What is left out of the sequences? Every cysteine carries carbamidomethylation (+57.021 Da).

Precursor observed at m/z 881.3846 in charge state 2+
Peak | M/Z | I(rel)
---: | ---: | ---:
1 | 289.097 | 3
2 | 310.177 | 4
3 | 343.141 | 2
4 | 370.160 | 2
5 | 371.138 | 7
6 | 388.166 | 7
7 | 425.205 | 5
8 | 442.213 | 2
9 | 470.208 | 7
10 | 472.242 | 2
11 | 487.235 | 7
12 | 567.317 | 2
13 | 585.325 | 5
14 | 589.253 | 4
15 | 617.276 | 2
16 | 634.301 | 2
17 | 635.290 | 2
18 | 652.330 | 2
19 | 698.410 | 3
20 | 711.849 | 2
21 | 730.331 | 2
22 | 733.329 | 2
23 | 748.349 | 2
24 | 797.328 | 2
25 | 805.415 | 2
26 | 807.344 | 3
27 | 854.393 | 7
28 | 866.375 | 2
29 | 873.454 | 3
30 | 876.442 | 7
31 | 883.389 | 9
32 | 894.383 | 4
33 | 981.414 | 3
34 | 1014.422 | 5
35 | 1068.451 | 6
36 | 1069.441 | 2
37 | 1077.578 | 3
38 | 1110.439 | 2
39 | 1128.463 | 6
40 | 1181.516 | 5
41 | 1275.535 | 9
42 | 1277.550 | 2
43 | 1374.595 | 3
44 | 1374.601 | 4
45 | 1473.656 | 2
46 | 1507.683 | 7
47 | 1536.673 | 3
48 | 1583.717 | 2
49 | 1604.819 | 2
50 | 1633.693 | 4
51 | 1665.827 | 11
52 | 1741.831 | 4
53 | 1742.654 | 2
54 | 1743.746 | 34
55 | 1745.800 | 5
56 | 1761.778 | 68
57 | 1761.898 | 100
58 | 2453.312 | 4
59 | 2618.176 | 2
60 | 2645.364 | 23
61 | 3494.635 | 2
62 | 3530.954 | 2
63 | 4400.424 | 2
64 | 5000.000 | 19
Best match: QCVVFNCSDQVDYK, confident
Mods: only the fixed ones
Formula: C74H112N20O26S2
Explained intensity: 19%
Backbone bonds with an ion: 10 of 13
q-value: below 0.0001
Residues whose order the peaks leave open: S8-D9, Q10-V11, Y13-K14
Fragment ions:
m/z 289.097: b2
m/z 310.177: y2
m/z 370.160: b3-H2O
m/z 371.138: b3-NH3
m/z 388.166: b3
m/z 425.205: y3
m/z 470.208: b4-NH3
m/z 487.235: b4
m/z 617.276: b5-NH3
m/z 634.301: b5
m/z 652.330: y5
m/z 730.331: b6-H2O
m/z 748.349: b6
m/z 854.393: y7
m/z 1014.422: y8
m/z 1110.439: b9
m/z 1128.463: y9
m/z 1275.535: y10
m/z 1374.601: y11
m/z 1633.693: y13

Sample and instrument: Species sampled: Adineta vaga. Sample conditions: material: whole animal soluble protein extract. Protein digestion was performed with trypsin. Measurements were performed with timsTOF Pro as the instrument.